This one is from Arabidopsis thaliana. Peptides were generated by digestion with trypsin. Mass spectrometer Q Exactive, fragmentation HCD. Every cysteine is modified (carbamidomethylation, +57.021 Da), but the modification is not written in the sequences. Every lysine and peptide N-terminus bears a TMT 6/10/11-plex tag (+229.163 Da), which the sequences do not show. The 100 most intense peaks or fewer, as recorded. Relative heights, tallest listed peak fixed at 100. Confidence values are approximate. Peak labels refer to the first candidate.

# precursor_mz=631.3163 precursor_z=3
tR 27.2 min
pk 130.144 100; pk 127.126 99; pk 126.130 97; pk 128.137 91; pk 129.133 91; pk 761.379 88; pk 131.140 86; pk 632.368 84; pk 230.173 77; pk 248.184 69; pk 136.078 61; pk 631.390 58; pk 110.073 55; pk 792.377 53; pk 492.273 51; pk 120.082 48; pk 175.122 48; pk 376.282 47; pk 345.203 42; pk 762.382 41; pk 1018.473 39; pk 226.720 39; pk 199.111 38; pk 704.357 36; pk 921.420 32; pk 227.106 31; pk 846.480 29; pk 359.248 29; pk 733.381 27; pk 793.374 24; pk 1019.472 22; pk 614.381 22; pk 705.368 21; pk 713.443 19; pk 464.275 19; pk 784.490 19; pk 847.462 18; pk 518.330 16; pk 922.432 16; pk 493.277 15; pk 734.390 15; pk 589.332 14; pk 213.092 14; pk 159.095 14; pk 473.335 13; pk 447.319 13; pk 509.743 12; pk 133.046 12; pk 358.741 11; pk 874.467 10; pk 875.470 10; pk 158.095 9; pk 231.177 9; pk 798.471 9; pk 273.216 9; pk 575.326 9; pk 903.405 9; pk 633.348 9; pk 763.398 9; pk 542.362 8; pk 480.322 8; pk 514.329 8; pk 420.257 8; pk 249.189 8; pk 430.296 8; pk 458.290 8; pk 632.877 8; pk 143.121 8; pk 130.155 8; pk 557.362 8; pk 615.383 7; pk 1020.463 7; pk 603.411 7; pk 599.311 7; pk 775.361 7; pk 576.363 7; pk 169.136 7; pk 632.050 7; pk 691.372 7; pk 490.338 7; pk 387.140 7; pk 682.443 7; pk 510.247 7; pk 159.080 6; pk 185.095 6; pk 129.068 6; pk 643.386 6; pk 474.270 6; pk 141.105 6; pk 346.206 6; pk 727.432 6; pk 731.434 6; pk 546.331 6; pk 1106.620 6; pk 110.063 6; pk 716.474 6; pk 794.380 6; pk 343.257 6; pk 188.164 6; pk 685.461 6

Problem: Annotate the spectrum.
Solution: F immonium at 120.082; reporter ion at 126.130; reporter ion at 127.126; reporter ion at 128.137; reporter ion at 129.133; reporter ion at 130.144; reporter ion at 131.140; C(cam) immonium at 133.046; y1-NH3 at 158.095; y1 at 175.122; whole tag at 230.173; whole tag iso1 at 231.177; b1 at 345.203; b1 iso1 at 346.206; y3 at 359.248; internal-PEC at 387.140; a2 at 464.275; y4 at 474.270; b2 at 492.273; b2 iso1 at 493.277; y9 2+ at 509.743; y9 2+ iso1 at 510.247; y5 at 575.326; b3 at 589.332; b4 at 704.357; b4 iso1 at 705.368; a5 at 733.381; a5 iso1 at 734.390; b5 at 761.379; b5 iso1 at 762.382; b5 iso2 at 763.398; y7-NH3 at 775.361; y7 at 792.377; y7 iso1 at 793.374; y7 iso2 at 794.380; a6 at 846.480; b6 at 874.467; b6 iso1 at 875.470; y8-H2O at 903.405; y8 at 921.420; y8 iso1 at 922.432; y9 at 1018.473; y9 iso1 at 1019.472; y9 iso2 at 1020.463

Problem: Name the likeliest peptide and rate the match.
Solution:
- DFPN[Deamidated]GIPECGTDALR (near certain)

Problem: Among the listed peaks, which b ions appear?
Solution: b1, b2, b3, b4, b5 and b6.

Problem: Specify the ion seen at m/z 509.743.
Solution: The annotation at m/z 509.743 is y9 2+, which stands for the last 9 residues (PECGTDALR), charge 2+.